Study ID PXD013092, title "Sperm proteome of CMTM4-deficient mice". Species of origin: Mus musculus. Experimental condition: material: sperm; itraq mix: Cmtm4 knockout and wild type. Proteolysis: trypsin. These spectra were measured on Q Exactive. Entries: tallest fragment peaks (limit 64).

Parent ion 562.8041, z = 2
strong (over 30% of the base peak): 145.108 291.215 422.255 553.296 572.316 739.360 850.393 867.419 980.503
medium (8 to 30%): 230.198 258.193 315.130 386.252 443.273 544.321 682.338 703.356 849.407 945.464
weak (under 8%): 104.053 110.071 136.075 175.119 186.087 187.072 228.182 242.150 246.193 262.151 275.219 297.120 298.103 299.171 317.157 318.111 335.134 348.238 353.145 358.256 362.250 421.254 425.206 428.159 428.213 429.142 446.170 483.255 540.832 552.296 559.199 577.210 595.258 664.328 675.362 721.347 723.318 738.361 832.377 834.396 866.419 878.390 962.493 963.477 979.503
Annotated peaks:
- 104.05: imm. M
- 145.11: whole tag
- 186.09: internal QG
- 187.07: internal GE
- 230.20: a1+
- 258.19: b1+
- 291.22: y1+
- 297.12: internal QGE-H2O
- 315.13: internal QGE
- 318.11: internal GEM
- 358.26: a2+
- 386.25: b2+
- 422.26: y2+
- 425.21: y6-H2O++
- 443.27: b3+
- 446.17: internal QGEM
- 544.32: a4+
- 553.30: y3+
- 572.32: b4+
- 664.33: y4-H2O+
- 675.36: a5+
- 682.34: y4+
- 703.36: b5+
- 721.35: y5-H2O+
- 739.36: y5+
- 834.40: b6+
- 849.41: y6-H2O+
- 850.39: y6-NH3+
- 867.42: y6+
Putative peptide: [+144.1021]-LQGEMMK[+144.1021]
Confidence in the match: very high
Mods: an iTRAQ 4-plex tag on the N-terminus and an iTRAQ 4-plex tag on K7
Error: -3.3 ppm
Matched intensity: 74%
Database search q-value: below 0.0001